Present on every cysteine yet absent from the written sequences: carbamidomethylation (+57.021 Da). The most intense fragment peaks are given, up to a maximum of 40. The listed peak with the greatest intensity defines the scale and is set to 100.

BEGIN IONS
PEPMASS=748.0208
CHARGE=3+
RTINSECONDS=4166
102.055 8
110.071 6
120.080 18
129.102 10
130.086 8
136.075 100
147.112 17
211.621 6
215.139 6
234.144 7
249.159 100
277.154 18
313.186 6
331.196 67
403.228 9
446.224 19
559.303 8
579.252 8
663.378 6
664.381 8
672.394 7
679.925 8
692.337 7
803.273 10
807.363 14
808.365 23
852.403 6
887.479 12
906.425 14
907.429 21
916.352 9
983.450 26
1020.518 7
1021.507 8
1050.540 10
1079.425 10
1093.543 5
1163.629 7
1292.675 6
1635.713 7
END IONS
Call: YIFDNCHELYSQLIDPSK [99%]
Modified residues: only the fixed ones
Elemental formula: C101H148N24O32S
Precursor mass error: -0.3 ppm
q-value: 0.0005
Neutral mass: 2241.041 Da
Labelled peaks: 147.112 y1; 234.144 y2; 331.196 y3; 446.224 y4; 559.303 y5; 672.394 y6; 887.479 y8; 1050.540 y9; 1163.629 y10; 1292.675 y11; 852.403 y14^2+; 983.450 y16^2+; 277.154 b2; 1079.425 b8; 129.102 y1-18; 130.086 y1-17; 313.186 y3-18; 249.159 a2; 102.055 imm. E; 110.071 imm. H; 120.080 imm. F; 136.075 imm. Y

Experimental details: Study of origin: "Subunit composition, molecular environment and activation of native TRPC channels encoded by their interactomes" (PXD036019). Species listed for the study: Mus musculus and Rattus norvegicus. Experimental condition: material: brain plasma membrane-enriched fraction; genotype: TRPC1 knockout; treatment: affinity purification with anti-TRPC1 antibodies (1A+1B); extract: solubilised in ComplexioLyte CL-91. Digested with trypsin.